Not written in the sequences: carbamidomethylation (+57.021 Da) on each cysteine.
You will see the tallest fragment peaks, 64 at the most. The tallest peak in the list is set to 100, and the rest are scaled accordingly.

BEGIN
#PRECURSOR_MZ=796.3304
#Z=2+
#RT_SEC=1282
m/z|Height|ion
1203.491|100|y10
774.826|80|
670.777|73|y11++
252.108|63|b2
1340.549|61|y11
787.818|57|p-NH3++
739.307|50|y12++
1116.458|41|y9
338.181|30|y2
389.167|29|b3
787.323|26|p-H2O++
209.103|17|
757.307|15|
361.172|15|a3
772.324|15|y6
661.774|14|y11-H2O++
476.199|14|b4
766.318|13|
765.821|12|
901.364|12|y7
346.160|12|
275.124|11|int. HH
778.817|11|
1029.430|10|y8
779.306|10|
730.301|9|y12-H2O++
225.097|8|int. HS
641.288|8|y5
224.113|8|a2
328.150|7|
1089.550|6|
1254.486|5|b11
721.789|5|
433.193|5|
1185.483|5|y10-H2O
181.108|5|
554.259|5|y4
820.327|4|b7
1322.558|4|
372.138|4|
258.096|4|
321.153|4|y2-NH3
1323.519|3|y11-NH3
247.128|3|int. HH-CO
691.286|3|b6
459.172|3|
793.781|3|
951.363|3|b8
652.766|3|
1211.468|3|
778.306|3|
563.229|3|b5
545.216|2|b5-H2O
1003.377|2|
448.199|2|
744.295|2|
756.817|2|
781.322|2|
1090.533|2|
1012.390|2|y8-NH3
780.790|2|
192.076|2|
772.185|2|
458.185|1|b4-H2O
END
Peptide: (carb)-AHHSSQEMSSEYR 0.99
PTMs: carbamylation on the N-terminus
Molecular formula: C63H94N22O25S
Calculated monoisotopic mass: 1590.6481 Da
Precursor mass error: -1.2 ppm
Source protein: Ethanolamine-phosphate cytidylyltransferase (PCYT2, Q99447)
Species: Homo sapiens
Measured neutral mass: 1590.646 Da

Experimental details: In terms of species, the sample is from Homo sapiens. The sample: strain: BT-474; material: cultured breast cancer cells; extract: full proteome, hydrophilic strong anion exchange fractionation; fraction: 13. Digestion protease: trypsin. Fragmentation mode: HCD.